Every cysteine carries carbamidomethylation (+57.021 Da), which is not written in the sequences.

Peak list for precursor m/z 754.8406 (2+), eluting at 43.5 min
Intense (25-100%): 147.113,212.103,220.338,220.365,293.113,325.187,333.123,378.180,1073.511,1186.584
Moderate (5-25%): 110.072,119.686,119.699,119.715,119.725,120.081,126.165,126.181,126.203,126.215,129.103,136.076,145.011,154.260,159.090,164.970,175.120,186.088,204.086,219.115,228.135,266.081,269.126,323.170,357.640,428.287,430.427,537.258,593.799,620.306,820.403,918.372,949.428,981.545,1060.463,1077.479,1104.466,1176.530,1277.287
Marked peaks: y1 +K (147.113); y3 +CA (378.180); y5 +EI (620.306); y8 +EAE (949.428); y9 +Q (1077.479); b2 +AN (186.088); b3 +M(ox) (333.123); y1-H2O (129.103); y9-NH3 (1060.463); b3-CH4SO (269.126)
Rank 1: ANM(ox)VQEAEEICAK
P(correct): 0.99
Calculated mass: 1507.6647 Da
Mass error: +1.3 ppm
Intensity explained: 21%
Protein: N(Alpha)-acetyltransferase 15/16, isoform A (Naa15-16, Q9VWI2)
Position in protein: 458-470
Protein's organism: Drosophila melanogaster
Observed mass: 1507.667 Da
Order not shown by the fragments: A1-N2, E6-E8, E9-I10, C11-A12

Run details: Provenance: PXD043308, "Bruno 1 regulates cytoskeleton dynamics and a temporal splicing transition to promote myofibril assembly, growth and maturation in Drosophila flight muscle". Sample from Drosophila melanogaster. The sample: material: flight muscle. The protease here was trypsin. The fragmentation method was HCD, and the measurements were made on Q Exactive HF.